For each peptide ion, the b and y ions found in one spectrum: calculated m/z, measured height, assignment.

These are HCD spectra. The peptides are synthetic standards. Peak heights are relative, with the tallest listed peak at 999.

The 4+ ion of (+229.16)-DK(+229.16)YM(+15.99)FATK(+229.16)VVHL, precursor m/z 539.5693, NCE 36
m/z 132.102 I 49 y1
m/z 269.161 I 804 y2
m/z 345.197 I 49 b1
m/z 351.731 I 61 b2(2+)
m/z 368.229 I 73 y3
m/z 412.781 I 24 y5(2+)
m/z 433.263 I 146 b3(2+)
m/z 463.305 I 12 y6(2+)
m/z 467.298 I 24 y4
m/z 506.781 I 280 b4(2+)
m/z 563.660 I 670 b8(3+)
m/z 580.315 I 171 b5(2+)
m/z 596.683 I 999 b9(3+)
m/z 615.833 I 61 b6(2+)
m/z 629.705 I 962 b10(3+)
m/z 675.392 I 49 b11(3+)
m/z 865.518 I 24 b3

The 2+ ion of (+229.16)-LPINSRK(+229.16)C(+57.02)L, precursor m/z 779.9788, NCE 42
m/z 343.254 I 999 b1
m/z 440.307 I 90 b2
m/z 553.391 I 70 b3
m/z 608.855 I 220 y8(2+)
m/z 649.390 I 210 y3
m/z 667.434 I 50 b4
m/z 754.466 I 40 b5
m/z 892.524 I 80 y5
m/z 910.567 I 60 b6
m/z 1006.567 I 70 y6
m/z 1216.703 I 909 y8

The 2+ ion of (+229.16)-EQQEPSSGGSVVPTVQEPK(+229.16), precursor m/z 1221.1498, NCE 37
m/z 359.213 I 140 b1
m/z 376.276 I 90 y1
m/z 473.328 I 999 y2
m/z 487.271 I 160 b2
m/z 602.371 I 100 y3
m/z 615.330 I 200 b3
m/z 730.430 I 120 y4
m/z 744.373 I 440 b4
m/z 829.498 I 60 y5
m/z 841.425 I 20 b5
m/z 928.457 I 40 b6
m/z 930.546 I 10 y6
m/z 1015.489 I 30 b7
m/z 1027.599 I 270 y7
m/z 1072.511 I 30 b8
m/z 1126.667 I 40 y8
m/z 1129.532 I 20 b9
m/z 1216.564 I 80 b10
m/z 1315.633 I 80 b11
m/z 1414.701 I 70 b12
m/z 1697.927 I 10 y15

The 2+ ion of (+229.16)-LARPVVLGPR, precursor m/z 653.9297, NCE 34
m/z 175.119 I 430 y1
m/z 272.172 I 140 y2
m/z 329.193 I 180 y3
m/z 343.254 I 360 b1
m/z 383.760 I 50 b5(2+)
m/z 414.291 I 190 b2
m/z 433.295 I 70 b6(2+)
m/z 442.277 I 110 y4
m/z 447.288 I 90 y8(2+)
m/z 482.806 I 150 y9(2+)
m/z 489.837 I 110 b7(2+)
m/z 518.347 I 150 b8(2+)
m/z 541.346 I 70 y5
m/z 566.874 I 360 b9(2+)
m/z 570.393 I 480 b3
m/z 737.467 I 999 y7
m/z 865.582 I 110 b6
m/z 893.568 I 40 y8
m/z 964.605 I 80 y9
m/z 978.666 I 150 b7
m/z 1035.688 I 210 b8
m/z 1132.740 I 330 b9